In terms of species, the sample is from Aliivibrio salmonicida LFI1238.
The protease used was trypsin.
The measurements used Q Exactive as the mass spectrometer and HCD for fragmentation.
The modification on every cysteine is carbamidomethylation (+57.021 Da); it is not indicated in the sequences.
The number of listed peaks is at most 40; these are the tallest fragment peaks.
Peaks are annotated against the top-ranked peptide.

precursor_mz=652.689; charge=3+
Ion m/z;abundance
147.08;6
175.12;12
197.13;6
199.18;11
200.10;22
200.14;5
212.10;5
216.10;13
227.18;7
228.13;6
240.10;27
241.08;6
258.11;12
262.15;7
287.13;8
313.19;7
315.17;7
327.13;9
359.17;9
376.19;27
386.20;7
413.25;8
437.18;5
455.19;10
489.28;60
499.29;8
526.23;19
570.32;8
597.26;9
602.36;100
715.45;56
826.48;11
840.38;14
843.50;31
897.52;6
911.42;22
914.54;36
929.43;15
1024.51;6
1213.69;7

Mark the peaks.
y1 175.12
y2 262.15
y3 376.19
y4 489.28
y5 602.36
y6 715.45
y7 843.50
y8 914.54
y11 1213.69
b2 258.11
b9 929.43
y3-NH3 359.17
y7-NH3 826.48
y7-H2O++ 413.25
y8-NH3 897.52
b2-H2O 240.10
b2-NH3 241.08
b3-H2O 327.13
b4-H2O 455.19
b5-H2O 526.23
b6-H2O 597.26
b8-H2O 840.38
b9-H2O 911.42
b10-H2O 1024.51
int IL-CO 199.18
int QA 200.10
int AK 200.14
int QS 216.10
int IL 227.18
int IN 228.13
int SQA 287.13
int IAQ 313.19
int AKD 315.17
int AAKD 386.20

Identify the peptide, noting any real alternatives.
EQSQAAKDAIAQILINSR, probability 99%

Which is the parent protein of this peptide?
Fumarate hydratase class I (VSAL_I1347, B6EKE8), residues 51 to 68.

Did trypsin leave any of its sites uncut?
1, namely after K7.

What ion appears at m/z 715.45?
m/z 715.45: y6, the last 6 residues (ILINSR), charge 1+.